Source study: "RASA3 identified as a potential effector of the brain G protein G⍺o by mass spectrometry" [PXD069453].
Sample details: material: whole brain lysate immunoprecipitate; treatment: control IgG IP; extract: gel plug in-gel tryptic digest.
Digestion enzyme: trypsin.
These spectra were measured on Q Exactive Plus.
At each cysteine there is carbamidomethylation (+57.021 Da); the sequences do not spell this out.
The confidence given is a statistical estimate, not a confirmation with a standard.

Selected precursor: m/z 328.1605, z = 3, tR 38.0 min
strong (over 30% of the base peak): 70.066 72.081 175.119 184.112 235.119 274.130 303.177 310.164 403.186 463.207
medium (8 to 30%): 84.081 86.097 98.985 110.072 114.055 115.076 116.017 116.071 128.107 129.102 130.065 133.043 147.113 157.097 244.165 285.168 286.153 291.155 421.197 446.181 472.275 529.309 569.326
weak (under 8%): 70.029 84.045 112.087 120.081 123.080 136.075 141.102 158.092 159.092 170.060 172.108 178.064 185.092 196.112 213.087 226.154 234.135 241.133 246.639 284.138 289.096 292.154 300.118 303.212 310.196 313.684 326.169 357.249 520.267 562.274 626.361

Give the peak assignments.
175.119  y1
303.177  y2
463.207  y3
562.274  y4
235.119  b2
421.197  b3
520.267  b4
158.092  y1-NH3
285.168  y2-H2O
286.153  y2-NH3
446.181  y3-NH3
403.186  b3-H2O
284.138  int PW
289.096  int CQ
70.066  immonium P
72.081  immonium V
84.045  immonium Q-NH3
110.072  immonium H
112.087  immonium R-NH3
133.043  immonium C(cam)
159.092  immonium W

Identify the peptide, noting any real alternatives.
HPWVCQR
Chance of being right: 0.99